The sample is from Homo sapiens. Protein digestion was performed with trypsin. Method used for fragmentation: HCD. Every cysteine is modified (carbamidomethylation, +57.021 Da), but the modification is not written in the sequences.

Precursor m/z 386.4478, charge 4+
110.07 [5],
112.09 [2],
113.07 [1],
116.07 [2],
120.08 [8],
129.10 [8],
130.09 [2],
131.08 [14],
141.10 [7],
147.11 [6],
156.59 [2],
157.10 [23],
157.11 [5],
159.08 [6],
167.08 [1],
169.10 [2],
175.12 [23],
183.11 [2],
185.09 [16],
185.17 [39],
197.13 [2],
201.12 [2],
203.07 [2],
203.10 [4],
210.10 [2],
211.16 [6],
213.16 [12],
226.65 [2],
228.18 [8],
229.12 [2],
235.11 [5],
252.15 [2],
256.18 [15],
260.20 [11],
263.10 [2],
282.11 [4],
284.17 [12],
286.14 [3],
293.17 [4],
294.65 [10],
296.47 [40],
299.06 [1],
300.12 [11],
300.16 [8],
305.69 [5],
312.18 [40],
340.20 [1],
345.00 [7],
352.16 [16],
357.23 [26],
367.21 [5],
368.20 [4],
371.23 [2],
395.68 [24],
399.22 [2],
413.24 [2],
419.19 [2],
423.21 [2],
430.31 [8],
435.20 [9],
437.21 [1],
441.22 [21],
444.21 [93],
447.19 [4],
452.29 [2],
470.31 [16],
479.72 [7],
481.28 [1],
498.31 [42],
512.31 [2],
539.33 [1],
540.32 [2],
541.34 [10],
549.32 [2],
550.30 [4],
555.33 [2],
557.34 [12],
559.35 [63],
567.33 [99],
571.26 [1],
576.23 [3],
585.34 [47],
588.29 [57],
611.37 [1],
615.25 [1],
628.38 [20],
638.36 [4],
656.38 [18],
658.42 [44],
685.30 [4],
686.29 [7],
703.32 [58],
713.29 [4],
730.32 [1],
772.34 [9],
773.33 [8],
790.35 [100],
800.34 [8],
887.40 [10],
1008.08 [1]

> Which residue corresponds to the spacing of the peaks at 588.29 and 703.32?
The gap is 115.03, which matches asparagine (N) with deamidation, residue mass 115.03.

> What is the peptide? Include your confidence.
RVEISAPSN[+0.9840]FEHR
Confidence: 99%

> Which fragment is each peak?
ion	m/z
y1+	175.12
y2+	312.18
y2++	156.59
y3+	441.22
y4+	588.29
y4++	294.65
y5+	703.32
y5++	352.16
y5+++	235.11
y6+	790.35
y6++	395.68
y7+	887.40
y7++	444.21
y7+++	296.47
y8++	479.72
b2+	256.18
b4+	498.31
b5+	585.34
b5++	293.17
b6+	656.38
y1-H2O+	157.11
y3-H2O+	423.21
y4-NH3+	571.26
y4-NH3++	286.14
y5-H2O+	685.30
y5-NH3+	686.29
y6-H2O+	772.34
y7-H2O++	435.20
b3-H2O+	367.21
b3-NH3+	368.20
b4-NH3+	481.28
b5-H2O+	567.33
b5-H2O++	284.17
b6-H2O+	638.36
a2+	228.18
a3+	357.23
a4+	470.31
a5+	557.34
a6+	628.38
SA-CO internal	131.08
AP-CO internal	141.10
PS-CO internal	157.10
SA internal	159.08
PS-H2O internal	167.08
AP internal	169.10
IS-H2O internal	183.11
PS internal	185.09
IS internal	201.12
SN[+0.9840] internal	203.07
VE internal	229.12
N[+0.9840]F internal	263.10
PSN[+0.9840]-H2O internal	282.11
PSN[+0.9840] internal	300.12
PSN[+0.9840]F internal	447.19
PSN[+0.9840]FE internal	576.23
PSN[+0.9840]FEH internal	713.29
imm H	110.07
imm R-NH3	112.09
imm F	120.08

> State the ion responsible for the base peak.
The signal at m/z 790.35 is annotated y6+: the last 6 residues (SNFEHR), charge 1+.

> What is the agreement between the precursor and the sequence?
Computed m/z 386.4469, giving +2.2 ppm error.

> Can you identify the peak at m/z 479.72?
The peak at m/z 479.72 is the ion y8++, which here means the last 8 residues (APSNFEHR), charge 2+.

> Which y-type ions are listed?
y1, y2, y3, y4, y5, y6, y7 and y8.